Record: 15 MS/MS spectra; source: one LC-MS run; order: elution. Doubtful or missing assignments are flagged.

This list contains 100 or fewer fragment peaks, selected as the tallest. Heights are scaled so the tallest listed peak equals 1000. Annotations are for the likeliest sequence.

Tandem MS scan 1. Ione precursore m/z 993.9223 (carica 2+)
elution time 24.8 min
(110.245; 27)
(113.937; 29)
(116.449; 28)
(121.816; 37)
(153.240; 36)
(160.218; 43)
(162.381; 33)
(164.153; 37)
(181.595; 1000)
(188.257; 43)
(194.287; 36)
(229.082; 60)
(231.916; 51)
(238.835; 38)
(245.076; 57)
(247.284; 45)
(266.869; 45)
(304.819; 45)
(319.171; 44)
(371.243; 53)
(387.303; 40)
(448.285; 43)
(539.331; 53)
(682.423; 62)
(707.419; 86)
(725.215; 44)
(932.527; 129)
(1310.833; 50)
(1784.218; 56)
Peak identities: 371.24 = y3, 539.33 = y5, 707.42 = y7, 932.53 = y9, 229.08 = b2
Shortlist:
- [Acetyl]-ADESS[Phospho]DAAGEPQPAPAPVR, probability 50%
- [Acetyl]-ADES[Phospho]SDAAGEPQPAPAPVR, probability 40%

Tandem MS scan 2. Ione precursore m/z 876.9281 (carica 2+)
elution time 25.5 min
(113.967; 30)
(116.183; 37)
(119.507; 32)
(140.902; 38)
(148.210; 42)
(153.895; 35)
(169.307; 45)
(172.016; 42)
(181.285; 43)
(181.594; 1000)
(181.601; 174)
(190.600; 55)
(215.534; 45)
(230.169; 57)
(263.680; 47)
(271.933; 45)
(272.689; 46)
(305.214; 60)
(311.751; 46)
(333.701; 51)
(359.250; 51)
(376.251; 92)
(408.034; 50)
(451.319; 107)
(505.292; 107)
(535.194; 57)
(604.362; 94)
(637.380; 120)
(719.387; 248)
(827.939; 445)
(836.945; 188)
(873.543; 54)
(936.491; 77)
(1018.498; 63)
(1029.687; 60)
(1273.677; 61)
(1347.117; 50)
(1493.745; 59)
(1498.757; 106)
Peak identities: 451.32 = y1, 637.38 = y3, 376.25 = b1, 505.29 = b2, 604.36 = b3, 719.39 = b4, 936.49 = y6-H3PO4, 1018.50 = b7-H3PO4, 827.94 = prec-H3PO4 2+, 305.21 = whole tag
Shortlist:
- [TMTpro]-AEVDTES[Phospho]GEK[TMTpro], probability 75%
- [TMTpro]-AEVDT[Phospho]ESGEK[TMTpro], probability 25%

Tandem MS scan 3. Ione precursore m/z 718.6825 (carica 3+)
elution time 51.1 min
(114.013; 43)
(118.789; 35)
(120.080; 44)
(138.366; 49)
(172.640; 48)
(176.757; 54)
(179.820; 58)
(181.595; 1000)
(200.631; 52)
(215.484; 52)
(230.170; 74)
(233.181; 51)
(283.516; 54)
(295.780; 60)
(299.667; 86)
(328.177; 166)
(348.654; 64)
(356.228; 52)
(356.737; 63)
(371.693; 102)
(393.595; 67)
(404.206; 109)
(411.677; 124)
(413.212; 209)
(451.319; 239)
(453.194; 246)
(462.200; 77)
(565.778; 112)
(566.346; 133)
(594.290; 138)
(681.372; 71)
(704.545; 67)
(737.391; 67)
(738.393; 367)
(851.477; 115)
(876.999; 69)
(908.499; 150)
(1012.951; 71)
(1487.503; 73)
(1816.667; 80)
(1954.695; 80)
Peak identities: 451.32 = y1, 566.35 = y2, 681.37 = y3, 738.39 = y4, 851.48 = y5, 908.50 = y6, 348.65 = b3 2+, 299.67 = b3-H3PO4 2+, 328.18 = b4-H3PO4 2+, 371.69 = b5-H3PO4 2+, 411.68 = b5-H2O 2+, 462.20 = b6-H2O 2+, 120.08 = imm(F)
Shortlist:
- [TMTpro]-S[Phospho]HSGSTFGTGLGDDK[TMTpro], probability 80%
- [TMTpro]-SHS[Phospho]GSTFGTGLGDDK[TMTpro], probability 15%

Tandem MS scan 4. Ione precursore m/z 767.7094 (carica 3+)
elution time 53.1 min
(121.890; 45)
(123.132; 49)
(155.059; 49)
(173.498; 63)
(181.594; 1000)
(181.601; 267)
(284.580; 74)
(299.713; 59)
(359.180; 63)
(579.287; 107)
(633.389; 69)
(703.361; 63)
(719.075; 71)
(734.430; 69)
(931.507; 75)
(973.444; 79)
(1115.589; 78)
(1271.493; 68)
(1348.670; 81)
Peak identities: 579.29 = y5, 973.44 = y9, 633.39 = b3, 734.43 = b4, 931.51 = b6-H3PO4
Shortlist:
- [TMTpro]-ISQTS[Phospho]QVSIDAAHGYSPR, probability 50%
- [TMTpro]-ISQTSQVS[Phospho]IDAAHGYSPR, probability 30%
- [TMTpro]-ISQT[Phospho]SQVSIDAAHGYSPR, probability 5%

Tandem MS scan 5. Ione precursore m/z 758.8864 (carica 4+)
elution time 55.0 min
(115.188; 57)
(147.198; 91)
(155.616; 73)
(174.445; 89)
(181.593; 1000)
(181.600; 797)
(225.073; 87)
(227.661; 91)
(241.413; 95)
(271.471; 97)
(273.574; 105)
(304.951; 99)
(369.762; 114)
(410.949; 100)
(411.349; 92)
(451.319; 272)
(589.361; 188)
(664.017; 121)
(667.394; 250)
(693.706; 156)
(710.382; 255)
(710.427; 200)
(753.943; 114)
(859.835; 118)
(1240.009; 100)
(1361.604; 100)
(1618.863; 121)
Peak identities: 451.32 = y1, 667.39 = y3, 589.36 = b6 2+, 710.43 = b8 2+, 753.94 = b9 2+
Shortlist:
- [TMTpro]-K[TMTpro]PGTGQLESSES[Phospho]TDLM[Oxidation]SEK[TMTpro], probability 40%
- [TMTpro]-K[TMTpro]PGTGQLESS[Phospho]ESTDLM[Oxidation]SEK[TMTpro], probability 20%
- [TMTpro]-K[TMTpro]PGTGQLESSEST[Phospho]DLM[Oxidation]SEK[TMTpro], probability 20%

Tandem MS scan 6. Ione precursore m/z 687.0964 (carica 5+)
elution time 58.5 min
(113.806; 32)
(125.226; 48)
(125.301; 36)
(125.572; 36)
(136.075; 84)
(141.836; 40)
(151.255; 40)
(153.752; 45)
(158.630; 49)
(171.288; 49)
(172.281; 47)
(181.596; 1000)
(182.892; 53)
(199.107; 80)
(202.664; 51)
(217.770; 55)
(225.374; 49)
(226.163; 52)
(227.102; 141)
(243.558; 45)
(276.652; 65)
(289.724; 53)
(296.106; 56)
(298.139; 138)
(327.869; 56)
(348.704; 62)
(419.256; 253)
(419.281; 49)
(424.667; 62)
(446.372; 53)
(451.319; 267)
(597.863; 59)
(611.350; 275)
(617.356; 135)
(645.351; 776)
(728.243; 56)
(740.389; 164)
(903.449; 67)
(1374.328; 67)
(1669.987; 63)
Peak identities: 451.32 = y1, 226.16 = y1 2+, 611.35 = y2, 740.39 = y3, 903.45 = y4, 419.26 = b2, 645.35 = b4, 617.36 = a4, 199.11 = internal-PE-CO, 227.10 = internal-PE, 298.14 = internal-PEA, 136.08 = imm(Y)
Shortlist:
- [TMTpro]-GGPEPPASSEM[Oxidation]DDNSLS[Phospho]PEAC[Carbamidomethyl]YEC[Carbamidomethyl]K[TMTpro], probability 45%
- [TMTpro]-GGPEPPAS[Phospho]SEM[Oxidation]DDNSLSPEAC[Carbamidomethyl]YEC[Carbamidomethyl]K[TMTpro], probability 15%
- [TMTpro]-GGPEPPASS[Phospho]EM[Oxidation]DDNSLSPEAC[Carbamidomethyl]YEC[Carbamidomethyl]K[TMTpro], probability 15%
- [TMTpro]-GGPEPPASSEM[Oxidation]DDNS[Phospho]LSPEAC[Carbamidomethyl]YEC[Carbamidomethyl]K[TMTpro], probability 10%

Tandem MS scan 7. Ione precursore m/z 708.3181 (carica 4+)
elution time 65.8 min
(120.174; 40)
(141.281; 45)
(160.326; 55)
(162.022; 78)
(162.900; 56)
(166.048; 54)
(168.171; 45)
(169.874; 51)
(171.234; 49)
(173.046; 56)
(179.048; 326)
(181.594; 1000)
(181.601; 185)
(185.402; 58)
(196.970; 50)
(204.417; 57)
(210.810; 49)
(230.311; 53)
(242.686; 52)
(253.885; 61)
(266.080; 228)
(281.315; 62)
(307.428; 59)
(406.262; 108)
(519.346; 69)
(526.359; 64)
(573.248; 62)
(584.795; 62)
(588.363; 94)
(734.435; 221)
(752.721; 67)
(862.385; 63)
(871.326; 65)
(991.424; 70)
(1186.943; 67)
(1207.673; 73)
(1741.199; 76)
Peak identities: 179.05 = y1, 266.08 = y2, 406.26 = b1, 519.35 = b2, 734.44 = b4, 588.36 = b3-H2O
Shortlist:
- [TMTpro]-TLSQS[Phospho]SESGTLPSGPPGHTMEVSC[Carbamidomethyl], probability 20%
- [TMTpro]-TLSQSS[Phospho]ESGTLPSGPPGHTMEVSC[Carbamidomethyl], probability 15%
- [TMTpro]-TLSQSSES[Phospho]GTLPSGPPGHTMEVSC[Carbamidomethyl], probability 10%
- [TMTpro]-TLSQSSESGTLPS[Phospho]GPPGHTMEVSC[Carbamidomethyl], probability 5%

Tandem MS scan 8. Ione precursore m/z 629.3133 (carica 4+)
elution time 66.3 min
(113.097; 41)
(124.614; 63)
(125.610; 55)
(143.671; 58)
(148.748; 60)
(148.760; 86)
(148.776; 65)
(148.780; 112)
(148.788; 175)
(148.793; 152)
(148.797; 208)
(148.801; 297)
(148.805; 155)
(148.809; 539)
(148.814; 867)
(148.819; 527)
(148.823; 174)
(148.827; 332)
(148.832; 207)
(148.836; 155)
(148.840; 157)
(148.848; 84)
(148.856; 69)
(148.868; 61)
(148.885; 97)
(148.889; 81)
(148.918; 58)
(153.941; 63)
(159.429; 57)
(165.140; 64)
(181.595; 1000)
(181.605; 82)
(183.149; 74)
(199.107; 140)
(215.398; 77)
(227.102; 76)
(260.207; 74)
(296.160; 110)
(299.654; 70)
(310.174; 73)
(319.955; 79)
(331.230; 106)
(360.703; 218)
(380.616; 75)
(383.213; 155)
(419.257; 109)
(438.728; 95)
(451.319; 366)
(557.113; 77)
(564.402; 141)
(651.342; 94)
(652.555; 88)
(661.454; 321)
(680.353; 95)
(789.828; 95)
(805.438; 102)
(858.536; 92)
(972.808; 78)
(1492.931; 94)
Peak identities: 451.32 = y1, 564.40 = y2, 661.45 = y3, 331.23 = y3 2+, 419.26 = b2, 651.34 = b4-H3PO4
Shortlist:
- [TMTpro]-GGYS[Phospho]PQEGGDPPTPEPLK[TMTpro], probability 90%

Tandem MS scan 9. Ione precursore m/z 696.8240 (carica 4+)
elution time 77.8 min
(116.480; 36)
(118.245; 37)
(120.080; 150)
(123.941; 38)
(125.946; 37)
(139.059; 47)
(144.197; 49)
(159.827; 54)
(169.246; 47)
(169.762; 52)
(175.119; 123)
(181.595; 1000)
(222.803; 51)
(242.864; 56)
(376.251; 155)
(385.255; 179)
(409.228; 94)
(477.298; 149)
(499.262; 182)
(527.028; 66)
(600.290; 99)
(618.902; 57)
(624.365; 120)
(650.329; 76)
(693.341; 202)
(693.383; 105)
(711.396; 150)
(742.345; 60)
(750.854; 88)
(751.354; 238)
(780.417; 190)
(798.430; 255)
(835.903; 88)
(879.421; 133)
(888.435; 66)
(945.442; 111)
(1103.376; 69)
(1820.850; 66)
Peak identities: 175.12 = y1, 385.26 = y3, 376.25 = b1, 477.30 = b2, 624.37 = b3, 711.40 = b4, 798.43 = b5, 499.26 = y10-H3PO4 2+, 600.29 = y12-H3PO4 2+, 693.34 = y14-H3PO4 2+, 750.85 = y15-H3PO4 2+, 835.90 = y17-H3PO4 2+, 879.42 = y18-H3PO4 2+, 693.38 = b4-H2O, 780.42 = b5-H2O, 120.08 = imm(F)
Shortlist:
- [TMTpro]-ATFSSMSGLDSVSDSGEGRGS[Phospho]PLR, probability 80%
- [TMTpro]-ATFSSMSGLDSVSDS[Phospho]GEGRGSPLR, probability 15%

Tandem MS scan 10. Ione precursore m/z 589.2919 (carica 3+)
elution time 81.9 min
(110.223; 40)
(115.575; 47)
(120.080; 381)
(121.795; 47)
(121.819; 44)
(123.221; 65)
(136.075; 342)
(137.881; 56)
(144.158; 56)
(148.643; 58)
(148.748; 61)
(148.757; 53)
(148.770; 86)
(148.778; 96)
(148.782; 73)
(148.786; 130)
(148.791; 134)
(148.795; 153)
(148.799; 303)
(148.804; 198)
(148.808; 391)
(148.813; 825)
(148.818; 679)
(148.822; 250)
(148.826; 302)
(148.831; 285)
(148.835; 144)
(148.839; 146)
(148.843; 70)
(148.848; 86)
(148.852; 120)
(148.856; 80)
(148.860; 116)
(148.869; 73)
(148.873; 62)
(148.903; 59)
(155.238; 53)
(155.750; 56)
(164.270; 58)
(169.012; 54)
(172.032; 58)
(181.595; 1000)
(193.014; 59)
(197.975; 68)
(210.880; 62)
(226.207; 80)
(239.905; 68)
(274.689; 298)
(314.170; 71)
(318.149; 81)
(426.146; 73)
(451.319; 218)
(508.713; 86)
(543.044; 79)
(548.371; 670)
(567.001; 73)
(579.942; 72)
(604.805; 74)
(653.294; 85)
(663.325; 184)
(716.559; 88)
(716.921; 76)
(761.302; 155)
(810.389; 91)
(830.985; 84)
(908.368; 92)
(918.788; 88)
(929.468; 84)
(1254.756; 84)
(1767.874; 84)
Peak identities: 451.32 = y1, 548.37 = y2, 274.69 = y2 2+, 761.30 = b4, 908.37 = b5, 663.33 = b4-H3PO4, 810.39 = b5-H3PO4, 120.08 = imm(F), 136.08 = imm(Y)
Shortlist:
- [TMTpro]-SS[Phospho]SDFFYPK[TMTpro], probability 45%
- [TMTpro]-SSS[Phospho]DFFYPK[TMTpro], probability 30%
- [TMTpro]-S[Phospho]SSDFFYPK[TMTpro], probability 20%

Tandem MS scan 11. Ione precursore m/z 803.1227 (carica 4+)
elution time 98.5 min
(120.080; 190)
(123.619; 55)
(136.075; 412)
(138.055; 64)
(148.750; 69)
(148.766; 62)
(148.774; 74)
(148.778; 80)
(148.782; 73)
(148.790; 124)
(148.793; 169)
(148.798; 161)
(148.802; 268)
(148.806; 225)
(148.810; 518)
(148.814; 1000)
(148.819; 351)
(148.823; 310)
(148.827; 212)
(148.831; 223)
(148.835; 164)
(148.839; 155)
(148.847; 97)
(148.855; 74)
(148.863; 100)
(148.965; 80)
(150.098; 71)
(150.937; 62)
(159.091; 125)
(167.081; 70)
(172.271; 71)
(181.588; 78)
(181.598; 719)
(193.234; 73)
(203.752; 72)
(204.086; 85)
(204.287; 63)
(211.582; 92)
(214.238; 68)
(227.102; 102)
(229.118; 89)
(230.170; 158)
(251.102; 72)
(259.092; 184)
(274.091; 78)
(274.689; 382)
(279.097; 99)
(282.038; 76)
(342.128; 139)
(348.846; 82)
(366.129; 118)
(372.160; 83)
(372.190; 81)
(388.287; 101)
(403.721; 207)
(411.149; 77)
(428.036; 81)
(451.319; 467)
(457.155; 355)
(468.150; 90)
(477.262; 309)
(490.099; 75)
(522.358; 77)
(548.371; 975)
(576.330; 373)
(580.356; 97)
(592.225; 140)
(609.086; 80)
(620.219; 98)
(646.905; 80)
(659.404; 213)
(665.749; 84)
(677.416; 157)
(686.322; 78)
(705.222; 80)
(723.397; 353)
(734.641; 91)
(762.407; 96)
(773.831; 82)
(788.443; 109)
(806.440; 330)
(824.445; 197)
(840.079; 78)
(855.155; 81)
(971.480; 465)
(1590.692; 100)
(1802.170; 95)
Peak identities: 451.32 = y1, 548.37 = y2, 274.69 = y2 2+, 677.42 = y3, 477.26 = b2, 576.33 = b3, 723.40 = b4, 824.45 = b5, 971.48 = b6, 1590.69 = b11, 659.40 = y3-H2O, 788.44 = y4-H2O, 806.44 = b5-H2O, 342.13 = internal-PED, 366.13 = internal-SYD, 457.16 = internal-PEDD, 620.22 = internal-PEDDY, 120.08 = imm(F), 136.08 = imm(Y), 159.09 = imm(W)
Shortlist:
- [TMTpro]-GDVFTM[Oxidation]PEDDYWSYDYVEEPK[TMTpro], probability 90%

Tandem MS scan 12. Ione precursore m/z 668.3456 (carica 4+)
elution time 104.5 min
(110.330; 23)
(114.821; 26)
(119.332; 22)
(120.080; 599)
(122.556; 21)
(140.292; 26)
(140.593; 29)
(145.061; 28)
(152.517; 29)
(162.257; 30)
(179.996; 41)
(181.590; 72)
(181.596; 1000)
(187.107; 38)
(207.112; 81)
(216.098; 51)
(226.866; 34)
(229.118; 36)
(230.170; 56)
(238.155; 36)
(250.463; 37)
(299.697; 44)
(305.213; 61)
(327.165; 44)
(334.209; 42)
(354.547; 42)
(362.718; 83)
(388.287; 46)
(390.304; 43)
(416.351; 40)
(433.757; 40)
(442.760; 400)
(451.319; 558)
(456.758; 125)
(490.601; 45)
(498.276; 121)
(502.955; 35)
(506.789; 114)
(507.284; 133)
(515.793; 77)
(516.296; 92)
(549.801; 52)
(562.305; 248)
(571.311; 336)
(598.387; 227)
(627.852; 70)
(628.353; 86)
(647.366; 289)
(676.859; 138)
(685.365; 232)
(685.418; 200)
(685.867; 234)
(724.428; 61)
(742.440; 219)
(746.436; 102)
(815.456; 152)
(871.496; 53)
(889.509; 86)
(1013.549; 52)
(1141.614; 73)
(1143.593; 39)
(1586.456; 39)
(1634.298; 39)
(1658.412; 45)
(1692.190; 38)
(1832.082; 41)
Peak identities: 451.32 = y1, 598.39 = y2, 299.70 = y2 2+, 685.42 = y3, 742.44 = y4, 889.51 = y5, 647.37 = b4, 746.44 = b5, 334.21 = y3-H2O 2+, 724.43 = y4-H2O, 362.72 = y4-H2O 2+, 871.50 = y5-H2O, 815.46 = b6-H3PO4, 1013.55 = b8-H3PO4, 1141.61 = b9-H3PO4, 390.30 = a1, 327.17 = internal-PTQ, 120.08 = imm(F), 305.21 = whole tag
Shortlist:
- [TMTpro]-LGGDVS[Phospho]PTQIDVSQFGSFK[TMTpro], probability 99%

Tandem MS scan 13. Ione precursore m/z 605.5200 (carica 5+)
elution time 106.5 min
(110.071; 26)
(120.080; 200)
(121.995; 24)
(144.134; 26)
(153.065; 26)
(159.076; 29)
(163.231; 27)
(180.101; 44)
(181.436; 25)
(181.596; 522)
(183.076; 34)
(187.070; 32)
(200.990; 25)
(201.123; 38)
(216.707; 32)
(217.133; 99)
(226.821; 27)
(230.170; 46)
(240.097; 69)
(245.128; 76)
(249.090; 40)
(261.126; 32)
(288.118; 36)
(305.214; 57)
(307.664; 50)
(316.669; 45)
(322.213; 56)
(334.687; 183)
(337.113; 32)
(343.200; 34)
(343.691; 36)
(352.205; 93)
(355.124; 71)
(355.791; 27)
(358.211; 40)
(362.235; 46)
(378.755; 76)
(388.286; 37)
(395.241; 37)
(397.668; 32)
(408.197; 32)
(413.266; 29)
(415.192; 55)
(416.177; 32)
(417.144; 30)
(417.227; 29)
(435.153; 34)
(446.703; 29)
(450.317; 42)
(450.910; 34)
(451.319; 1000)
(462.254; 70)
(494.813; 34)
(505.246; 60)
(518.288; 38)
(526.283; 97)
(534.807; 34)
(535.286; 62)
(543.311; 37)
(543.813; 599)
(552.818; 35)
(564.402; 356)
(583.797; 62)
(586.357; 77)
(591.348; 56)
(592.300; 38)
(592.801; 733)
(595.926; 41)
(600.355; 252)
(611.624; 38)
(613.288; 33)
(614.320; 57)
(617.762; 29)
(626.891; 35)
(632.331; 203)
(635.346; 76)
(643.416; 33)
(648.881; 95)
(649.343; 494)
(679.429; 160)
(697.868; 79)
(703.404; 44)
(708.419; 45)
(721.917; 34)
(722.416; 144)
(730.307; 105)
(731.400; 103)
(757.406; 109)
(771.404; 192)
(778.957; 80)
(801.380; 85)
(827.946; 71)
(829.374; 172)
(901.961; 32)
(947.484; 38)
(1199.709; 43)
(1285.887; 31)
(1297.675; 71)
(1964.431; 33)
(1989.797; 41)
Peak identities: 451.32 = y1, 564.40 = y2, 679.43 = y3, 535.29 = b6 2+, 592.80 = b7 2+, 1297.68 = b8, 649.34 = b8 2+, 697.87 = b9 2+, 771.40 = b10 2+, 827.95 = b11 2+, 395.24 = y4-H2O 2+, 643.42 = b3-H3PO4, 322.21 = b3-H3PO4 2+, 378.76 = b4-H3PO4 2+, 462.25 = b5-H2O 2+, 526.28 = b6-H2O 2+, 543.81 = b7-H3PO4 2+, 583.80 = b7-H2O 2+, 1199.71 = b8-H3PO4, 600.36 = b8-H3PO4 2+, 648.88 = b9-H3PO4 2+, 722.42 = b10-H3PO4 2+, 778.96 = b11-H3PO4 2+, 159.08 = internal-TG, 187.07 = internal-GE, 201.12 = internal-LS, 217.13 = internal-PF-CO, 245.13 = internal-PF, 249.09 = internal-M[Oxidation]T, 261.13 = internal-LM[Oxidation], 288.12 = internal-TGE, 358.21 = internal-LPF, 408.20 = internal-FLM[Oxidation], 416.18 = internal-TGEQ, 435.15 = internal-M[Oxidation]TGE, 505.25 = internal-PFLM[Oxidation], 120.08 = imm(F), 305.21 = whole tag
Shortlist:
- [TMTpro]-RLS[Phospho]LSQDLPFLM[Oxidation]TGEQQDLK[TMTpro], probability 98%

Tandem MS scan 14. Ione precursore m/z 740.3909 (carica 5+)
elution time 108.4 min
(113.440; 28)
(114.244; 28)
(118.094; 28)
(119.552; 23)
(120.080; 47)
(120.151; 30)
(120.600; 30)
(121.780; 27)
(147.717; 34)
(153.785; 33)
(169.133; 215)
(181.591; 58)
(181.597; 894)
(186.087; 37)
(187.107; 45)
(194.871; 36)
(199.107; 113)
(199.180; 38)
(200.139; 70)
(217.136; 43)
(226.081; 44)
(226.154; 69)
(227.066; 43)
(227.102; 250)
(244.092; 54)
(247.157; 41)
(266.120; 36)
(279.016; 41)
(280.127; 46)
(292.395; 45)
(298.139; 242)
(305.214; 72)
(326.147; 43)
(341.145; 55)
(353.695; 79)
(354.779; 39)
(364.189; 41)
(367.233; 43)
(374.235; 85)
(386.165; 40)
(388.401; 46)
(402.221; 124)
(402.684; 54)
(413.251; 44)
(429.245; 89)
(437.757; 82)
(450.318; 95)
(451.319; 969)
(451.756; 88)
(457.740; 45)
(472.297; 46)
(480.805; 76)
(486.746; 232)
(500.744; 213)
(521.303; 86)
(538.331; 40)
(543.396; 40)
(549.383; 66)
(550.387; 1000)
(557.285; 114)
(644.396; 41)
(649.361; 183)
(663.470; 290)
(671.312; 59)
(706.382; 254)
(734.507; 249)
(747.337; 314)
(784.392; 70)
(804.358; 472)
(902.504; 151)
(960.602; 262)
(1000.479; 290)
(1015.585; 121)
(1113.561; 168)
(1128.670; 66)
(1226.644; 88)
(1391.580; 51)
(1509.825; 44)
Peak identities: 451.32 = y1, 550.39 = y2, 663.47 = y3, 734.51 = y4, 960.60 = y6, 480.81 = y6 2+, 747.34 = b3, 804.36 = b4, 1000.48 = b6, 1113.56 = b7, 1226.64 = b8, 521.30 = b2-H3PO4, 649.36 = b3-H3PO4, 706.38 = b4-H3PO4, 902.50 = b6-H3PO4, 1015.59 = b7-H3PO4, 1128.67 = b8-H3PO4, 186.09 = internal-QG, 199.11 = internal-PE-CO, 226.08 = internal-EN-H2O, 227.10 = internal-PE, 244.09 = internal-EN, 280.13 = internal-PEA-H2O, 298.14 = internal-PEA, 341.15 = internal-ENP, 367.23 = internal-GPVL, 386.17 = internal-AAEN, 120.08 = imm(F), 305.21 = whole tag
Shortlist:
- [TMTpro]-S[Phospho]FQGPVLIGSAQGGVNIEDVAAENPEAIVK[TMTpro], probability 90%

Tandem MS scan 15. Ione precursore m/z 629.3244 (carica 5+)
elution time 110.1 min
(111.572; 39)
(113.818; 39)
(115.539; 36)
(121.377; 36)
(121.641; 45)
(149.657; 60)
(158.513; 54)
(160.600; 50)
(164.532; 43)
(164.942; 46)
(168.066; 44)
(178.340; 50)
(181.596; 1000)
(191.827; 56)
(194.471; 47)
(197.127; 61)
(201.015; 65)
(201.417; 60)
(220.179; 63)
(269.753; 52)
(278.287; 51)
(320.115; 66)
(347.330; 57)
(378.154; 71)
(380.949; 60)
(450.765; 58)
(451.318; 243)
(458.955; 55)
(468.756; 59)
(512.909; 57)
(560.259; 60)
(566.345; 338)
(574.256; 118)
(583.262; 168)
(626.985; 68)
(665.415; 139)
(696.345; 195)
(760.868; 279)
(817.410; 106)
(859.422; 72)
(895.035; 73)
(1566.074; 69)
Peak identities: 451.32 = y1, 566.35 = y2, 665.42 = y3, 583.26 = b8 2+, 696.35 = b10 2+, 760.87 = b11 2+, 817.41 = b12 2+, 574.26 = b8-H2O 2+
Shortlist:
- [TMTpro]-GSS[Phospho]PDVHTLLEITEESDAVLVDK[TMTpro], probability 70%
- [TMTpro]-GS[Phospho]SPDVHTLLEITEESDAVLVDK[TMTpro], probability 15%

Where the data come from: The sample was taken from Mus musculus. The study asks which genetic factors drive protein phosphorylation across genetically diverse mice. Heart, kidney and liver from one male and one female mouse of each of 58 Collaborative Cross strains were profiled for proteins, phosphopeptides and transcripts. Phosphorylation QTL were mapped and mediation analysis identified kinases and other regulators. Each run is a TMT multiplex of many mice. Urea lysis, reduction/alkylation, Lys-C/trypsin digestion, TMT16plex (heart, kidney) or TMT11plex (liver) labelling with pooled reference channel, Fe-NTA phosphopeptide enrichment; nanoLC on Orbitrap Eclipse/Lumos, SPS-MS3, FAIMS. The sample: strain: Collaborative Cross strains (mixed in multiplex); material: heart; treatment: fasted 6 hours; extract: Fe-NTA phosphopeptide enrichment; multiplexed samples: male and female mice of 58 Collaborative Cross strains plus pooled reference. For digestion, trypsin was used. MS/MS fragmentation: HCD.